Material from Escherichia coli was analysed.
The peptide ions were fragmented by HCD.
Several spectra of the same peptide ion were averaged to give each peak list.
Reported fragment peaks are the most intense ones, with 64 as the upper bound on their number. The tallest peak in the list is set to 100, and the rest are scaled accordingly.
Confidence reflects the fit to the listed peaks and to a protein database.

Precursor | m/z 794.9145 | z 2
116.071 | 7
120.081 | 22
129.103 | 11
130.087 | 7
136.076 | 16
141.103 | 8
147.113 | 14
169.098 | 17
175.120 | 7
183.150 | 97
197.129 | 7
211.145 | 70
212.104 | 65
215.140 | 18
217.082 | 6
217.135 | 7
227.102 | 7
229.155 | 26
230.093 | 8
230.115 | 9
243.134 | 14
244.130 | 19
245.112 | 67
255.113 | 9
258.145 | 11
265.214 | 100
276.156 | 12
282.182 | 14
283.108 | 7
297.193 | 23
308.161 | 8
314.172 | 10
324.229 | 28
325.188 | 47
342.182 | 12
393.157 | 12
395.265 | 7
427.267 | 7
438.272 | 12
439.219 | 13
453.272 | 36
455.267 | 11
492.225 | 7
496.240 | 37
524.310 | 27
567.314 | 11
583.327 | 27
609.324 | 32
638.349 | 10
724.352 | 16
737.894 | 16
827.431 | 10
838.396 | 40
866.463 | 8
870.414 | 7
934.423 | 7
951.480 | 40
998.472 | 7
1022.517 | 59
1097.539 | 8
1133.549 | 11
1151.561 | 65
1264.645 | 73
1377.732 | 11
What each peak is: 147.113 y1 +K, 276.156 y2 +E, 439.219 y3 +Y, 496.240 y4 +G, 609.324 y5 +L, 724.352 y6 +D, 838.396 y7 +N, 951.480 y8 +L, 1022.517 y9 +A, 1151.561 y10 +E, 1264.645 y11 +L, 1377.732 y12 +I, 737.894 y13 2+ +P, 212.104 b2 +[+43.0058]-AP, 325.188 b3 +I, 438.272 b4 +L, 567.314 b5 +E, 638.349 b6 +A, 129.103 y1-H2O, 130.087 y1-NH3, 258.145 y2-H2O, 297.193 a3, 183.150 int(PI-CO), 211.145 int(PI), 215.140 int(LE-CO), 243.134 int(LE), 314.172 int(LEA), 324.229 int(PIL), 453.272 int(PILE), 524.310 int(PILEA), 136.076 Y immonium
What it could be:
  [+43.0058]-APILEALNDLGYEK: 99%
Elemental formula: C71H113N17O24
Calculated mass: 1587.8144 Da
Matched intensity: 66%
Bond coverage: 13 of 13
Species: Escherichia coli